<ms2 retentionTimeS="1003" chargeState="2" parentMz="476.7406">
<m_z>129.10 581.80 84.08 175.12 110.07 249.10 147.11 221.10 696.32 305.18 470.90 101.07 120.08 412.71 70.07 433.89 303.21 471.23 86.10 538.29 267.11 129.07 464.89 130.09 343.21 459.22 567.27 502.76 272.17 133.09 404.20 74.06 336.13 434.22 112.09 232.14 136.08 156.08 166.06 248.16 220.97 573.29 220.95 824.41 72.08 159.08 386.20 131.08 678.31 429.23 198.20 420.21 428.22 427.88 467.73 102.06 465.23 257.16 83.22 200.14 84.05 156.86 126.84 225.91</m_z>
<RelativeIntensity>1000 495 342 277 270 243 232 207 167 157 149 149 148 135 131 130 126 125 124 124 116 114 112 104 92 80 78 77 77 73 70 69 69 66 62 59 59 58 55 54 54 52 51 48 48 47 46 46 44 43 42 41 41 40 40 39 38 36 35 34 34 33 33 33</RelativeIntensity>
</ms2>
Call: GAKEFDGTK 0.99
Modified residues: none; Share of listed intensity explained: 43%; Cleavages seen: 7 of 8; From protein: tRNA (cytosine(72)-C(5))-methyltransferase NSUN6 (NSUN6, Q8TEA1); Location: 161-169; Organism: Homo sapiens; Precursor neutral mass: 951.467 Da; Order not shown by the fragments: G1-A2
What each peak is: 129.10 [y1-H2O+], 84.08 [K-NH3 immonium], 147.11 [y1+], 696.32 [y6+], 305.18 [y3+], 101.07 [a2+], 120.08 [F immonium], 412.71 [y7++], 129.07 [b2+], 130.09 [y1-NH3+], 567.27 [y5+], 404.20 [y7-NH3++], 74.06 [T immonium], 248.16 [y2+], 824.41 [y7+], 386.20 [b4+], 678.31 [y6-H2O+], 420.21 [y4+], 467.73 [precursor-H2O++], 102.06 [E immonium], 257.16 [b3+], 84.05 [E-H2O immonium]

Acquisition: This sample is of Homo sapiens origin. Conditions of this sample: strain: HEK293; material: cell lysate; extract: GFP-Trap affinity pull-down. Digestion was done with trypsin. Instrument: Q Exactive HF-X; fragmentation: HCD.